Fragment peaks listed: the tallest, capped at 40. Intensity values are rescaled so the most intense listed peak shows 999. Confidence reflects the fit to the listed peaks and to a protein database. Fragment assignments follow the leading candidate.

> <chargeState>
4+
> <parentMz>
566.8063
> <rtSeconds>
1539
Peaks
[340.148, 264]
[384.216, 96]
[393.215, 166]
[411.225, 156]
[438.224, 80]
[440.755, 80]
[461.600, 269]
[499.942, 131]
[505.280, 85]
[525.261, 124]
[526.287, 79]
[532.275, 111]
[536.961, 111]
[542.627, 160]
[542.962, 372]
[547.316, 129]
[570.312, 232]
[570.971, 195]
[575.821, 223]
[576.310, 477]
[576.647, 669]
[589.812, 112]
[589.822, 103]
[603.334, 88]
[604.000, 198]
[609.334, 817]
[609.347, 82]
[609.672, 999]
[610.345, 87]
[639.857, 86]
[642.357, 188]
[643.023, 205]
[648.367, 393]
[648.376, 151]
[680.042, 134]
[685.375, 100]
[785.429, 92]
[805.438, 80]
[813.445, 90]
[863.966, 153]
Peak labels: y5 547.316; y6 648.367; y7 785.429; y7^2+ 393.215; y12^3+ 461.600; y13^3+ 499.942; y14^2+ 813.445; y14^3+ 542.627; y15^2+ 863.966; y15^3+ 576.310; y16^3+ 609.334; y17^3+ 642.357; y18^3+ 685.375; b3 340.148; y7-H2O^2+ 384.216; y8-H2O^2+ 440.755; y15^3+ iso1 576.647; y16^3+ iso1 609.672
Call: (-17.03)-QVEVVTQDERKALHTTASLR
Confidence in the match: secure
Could also be: none in contention
Modified residues: cyclisation to pyroglutamate on the N-terminus
Molecular formula: C96H162N30O33
Calculated monoisotopic mass: 2263.1921 Da
Mass error: +1.8 ppm
Explained intensity: 63%
Backbone bonds with an ion: 10 of 19
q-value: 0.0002
From protein: OX-2 membrane glycoprotein (Cd200, O54901)
Species: Mus musculus
Order not shown by the fragments: Q1-V2, E9-L13, T16-R20

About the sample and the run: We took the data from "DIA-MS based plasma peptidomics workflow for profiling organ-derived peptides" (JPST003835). Material from Mus musculus was analysed. Conditions of this sample: material: cerebellum; extract: endogenous peptide extract. Was there a digestion step? No, the peptides were measured without protease treatment. Acquired on timsTOF HT.